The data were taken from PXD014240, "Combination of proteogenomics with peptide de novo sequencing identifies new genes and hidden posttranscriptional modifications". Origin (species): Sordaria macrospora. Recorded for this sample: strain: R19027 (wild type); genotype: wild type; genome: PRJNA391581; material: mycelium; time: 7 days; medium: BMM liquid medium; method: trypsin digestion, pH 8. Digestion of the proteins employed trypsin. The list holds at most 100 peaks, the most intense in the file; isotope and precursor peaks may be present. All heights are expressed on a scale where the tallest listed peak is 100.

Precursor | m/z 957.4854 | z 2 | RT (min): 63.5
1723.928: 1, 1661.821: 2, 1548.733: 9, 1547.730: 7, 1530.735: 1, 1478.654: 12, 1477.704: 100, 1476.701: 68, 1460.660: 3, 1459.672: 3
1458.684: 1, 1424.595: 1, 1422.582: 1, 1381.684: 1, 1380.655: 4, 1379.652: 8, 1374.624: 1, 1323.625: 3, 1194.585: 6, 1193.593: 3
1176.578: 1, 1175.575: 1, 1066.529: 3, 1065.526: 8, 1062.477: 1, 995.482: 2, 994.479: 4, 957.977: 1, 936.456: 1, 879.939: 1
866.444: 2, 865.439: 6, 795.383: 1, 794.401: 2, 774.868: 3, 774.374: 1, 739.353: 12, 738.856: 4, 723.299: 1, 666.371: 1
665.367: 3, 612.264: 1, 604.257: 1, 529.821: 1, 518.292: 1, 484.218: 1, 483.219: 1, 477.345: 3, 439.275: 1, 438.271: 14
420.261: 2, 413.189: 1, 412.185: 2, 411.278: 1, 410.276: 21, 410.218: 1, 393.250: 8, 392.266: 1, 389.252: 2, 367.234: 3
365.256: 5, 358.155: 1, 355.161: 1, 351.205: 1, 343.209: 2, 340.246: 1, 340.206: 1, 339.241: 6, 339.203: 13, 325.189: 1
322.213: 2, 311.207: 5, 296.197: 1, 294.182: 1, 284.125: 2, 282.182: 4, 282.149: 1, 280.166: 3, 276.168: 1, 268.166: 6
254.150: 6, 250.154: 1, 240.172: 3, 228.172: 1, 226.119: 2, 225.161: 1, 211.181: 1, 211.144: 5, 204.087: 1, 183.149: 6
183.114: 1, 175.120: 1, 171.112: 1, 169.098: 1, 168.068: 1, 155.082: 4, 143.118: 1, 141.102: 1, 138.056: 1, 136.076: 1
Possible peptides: {"VGPLAPGEQAEAEFELTR": "99%"}
Mods: none; Precursor error: +1.7 ppm; Bonds covered: 14 of 17; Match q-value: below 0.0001; From protein: beta-glucosidase (SMACR_03290, A0A8S9A298); Residues: 800-817; Residues the ladder does not order: V1-P3, G7-E8
Matched peaks:
m/z 1477.704: y13 M+1
m/z 1476.701: y13
m/z 410.276: a5
m/z 438.271: b5
m/z 339.203: int GPLA
m/z 1548.733: y14 M+1
m/z 1379.652: y12
m/z 1065.526: y9
m/z 1547.730: y14
m/z 268.166: int GPL
m/z 339.241: a4
m/z 865.439: y7
m/z 254.150: b3
m/z 738.856: y13(2+)
m/z 282.182: int PLA
m/z 1380.655: y12 M+1
m/z 994.479: y8
m/z 1193.593: y10
m/z 367.234: b4
m/z 1459.672: y13-17
m/z 665.367: y5
m/z 1066.529: y9 M+1
m/z 412.185: int PGEQ
m/z 284.125: int PGE
m/z 420.261: b5-18
m/z 866.444: y7 M+1
m/z 226.119: int APG
m/z 995.482: y8 M+1
m/z 794.401: y6
m/z 389.252: y3
m/z 411.278: a5 M+1
m/z 1175.575: y10-18
m/z 612.264: int PGEQAE
m/z 175.120: y1
m/z 666.371: y5 M+1
m/z 483.219: int PGEQA
m/z 276.168: y2
m/z 1176.578: y10-18 M+1
m/z 1458.684: y13-18
m/z 439.275: b5 M+1
m/z 1530.735: y14-17
m/z 518.292: y4
m/z 340.206: int GPLA M+1
m/z 484.218: int PGEQA M+1
m/z 774.374: y14(2+)
m/z 355.161: int APGE
m/z 413.189: int PGEQ M+1
m/z 340.246: a4 M+1